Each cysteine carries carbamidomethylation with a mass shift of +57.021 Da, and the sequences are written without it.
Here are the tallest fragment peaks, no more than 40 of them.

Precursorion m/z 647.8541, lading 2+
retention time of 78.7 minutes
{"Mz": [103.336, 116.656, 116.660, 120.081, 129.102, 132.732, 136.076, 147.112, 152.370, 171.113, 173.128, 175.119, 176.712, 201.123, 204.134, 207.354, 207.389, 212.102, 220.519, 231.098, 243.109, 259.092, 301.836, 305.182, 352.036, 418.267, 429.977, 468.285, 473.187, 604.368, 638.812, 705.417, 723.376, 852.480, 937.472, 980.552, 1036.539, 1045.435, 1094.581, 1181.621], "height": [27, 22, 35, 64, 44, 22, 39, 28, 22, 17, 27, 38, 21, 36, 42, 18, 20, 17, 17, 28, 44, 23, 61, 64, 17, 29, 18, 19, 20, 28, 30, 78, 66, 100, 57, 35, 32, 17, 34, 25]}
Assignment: LSNQFTSVLTGK (confident, 99%)
Mods: none; Calculated monoisotopic mass: 1293.6929 Da; Backbone bonds with an ion: 10 of 11; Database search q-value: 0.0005; Neutral mass: 1293.694 Da; Residues the ladder does not order: S7-V8
Matched peaks: immonium F (120.081) | y1-H2O (129.102) | y1 (147.112) | a2 (173.128) | b2 (201.123) | y2 (204.134) | int NQ (243.109) | y3 (305.182) | y4 (418.267) | y6 (604.368) | y7 (705.417) | y8 (852.480) | y9 (980.552) | y10 (1094.581) | y11 (1181.621)

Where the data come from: Protease used: trypsin. The measurements were made on Q Exactive HF.